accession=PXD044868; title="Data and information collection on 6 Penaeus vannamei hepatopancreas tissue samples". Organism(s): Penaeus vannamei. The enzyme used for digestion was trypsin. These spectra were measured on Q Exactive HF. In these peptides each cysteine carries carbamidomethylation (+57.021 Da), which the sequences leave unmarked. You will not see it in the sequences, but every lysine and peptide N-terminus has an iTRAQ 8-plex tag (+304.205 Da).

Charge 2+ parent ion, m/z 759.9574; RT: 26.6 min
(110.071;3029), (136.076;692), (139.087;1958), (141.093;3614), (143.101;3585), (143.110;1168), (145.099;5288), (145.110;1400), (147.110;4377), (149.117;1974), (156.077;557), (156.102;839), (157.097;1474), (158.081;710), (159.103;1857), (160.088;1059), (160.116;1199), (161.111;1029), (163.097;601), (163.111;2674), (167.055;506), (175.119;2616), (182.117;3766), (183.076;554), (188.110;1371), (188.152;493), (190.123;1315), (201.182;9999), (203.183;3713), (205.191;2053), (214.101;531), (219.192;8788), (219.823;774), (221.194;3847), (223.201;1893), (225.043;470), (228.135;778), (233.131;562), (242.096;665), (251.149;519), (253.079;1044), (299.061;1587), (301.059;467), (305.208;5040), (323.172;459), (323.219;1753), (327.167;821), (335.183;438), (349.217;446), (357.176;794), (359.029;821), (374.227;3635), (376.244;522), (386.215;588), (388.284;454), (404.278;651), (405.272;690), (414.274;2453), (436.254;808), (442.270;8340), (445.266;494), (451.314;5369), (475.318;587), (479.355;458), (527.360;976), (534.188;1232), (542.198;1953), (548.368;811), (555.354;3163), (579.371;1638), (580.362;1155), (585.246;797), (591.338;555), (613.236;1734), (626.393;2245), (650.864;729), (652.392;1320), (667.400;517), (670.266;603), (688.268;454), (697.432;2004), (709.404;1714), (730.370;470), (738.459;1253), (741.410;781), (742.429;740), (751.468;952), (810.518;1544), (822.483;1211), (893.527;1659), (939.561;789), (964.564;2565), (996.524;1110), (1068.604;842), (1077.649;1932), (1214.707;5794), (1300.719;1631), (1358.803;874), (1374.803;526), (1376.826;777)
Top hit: HIAAIEEK (99%)
Elemental formula: C54[13C]14H115N17[15N]2O19 | Calculated monoisotopic mass: 1517.9027 Da | Explained intensity: 24% | Bond coverage: 7 of 7 | From protein: SPARC-like protein (A0A7D5R6B9) | Protein positions: 31-38 | Neutral mass: 1517.900 Da | Residues whose order the peaks leave open: none
Annotation: 110.071 immonium H; 349.217 b4++; 414.274 a1; 442.270 b1; 451.314 y1; 527.360 a2; 555.354 b2; 580.362 y2; 626.393 b3; 697.432 b4; 709.404 y3; 810.518 b5; 822.483 y4; 893.527 y5; 939.561 b6; 964.564 y6; 1068.604 b7; 1077.649 y7